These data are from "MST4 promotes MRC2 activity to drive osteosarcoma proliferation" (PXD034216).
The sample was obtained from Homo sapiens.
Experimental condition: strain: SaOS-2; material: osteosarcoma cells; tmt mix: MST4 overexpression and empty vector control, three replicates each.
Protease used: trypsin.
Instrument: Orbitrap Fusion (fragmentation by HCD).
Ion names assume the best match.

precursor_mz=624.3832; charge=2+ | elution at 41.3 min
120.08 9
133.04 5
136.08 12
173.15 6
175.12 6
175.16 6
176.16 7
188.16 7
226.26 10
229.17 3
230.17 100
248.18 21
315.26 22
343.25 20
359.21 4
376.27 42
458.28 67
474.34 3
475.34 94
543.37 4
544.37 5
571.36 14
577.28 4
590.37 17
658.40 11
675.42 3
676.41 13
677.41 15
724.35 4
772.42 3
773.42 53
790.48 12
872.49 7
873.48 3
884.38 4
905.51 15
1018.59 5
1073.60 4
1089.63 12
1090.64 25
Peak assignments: y1 +K[TMT6plex] at 376.27; y2 +V at 475.34; y3 +N[Deamidated] at 590.37; y4 +S at 677.41; y5 +I at 790.48; y6 +D at 905.51; b1 +[TMT6plex]-I at 343.25; b2 +D at 458.28; b3 +I at 571.36; b4 +S at 658.40; b5 +N[Deamidated] at 773.42; b6 +V at 872.49; a1 at 315.26; a3 at 543.37; whole tag at 230.17
Proposed sequence: [TMT6plex]-IDISN[Deamidated]VK[TMT6plex]
P(correct): 0.50
Lower-ranked matches: [TMT6plex]-LDISN[Deamidated]VK[TMT6plex] (0.50)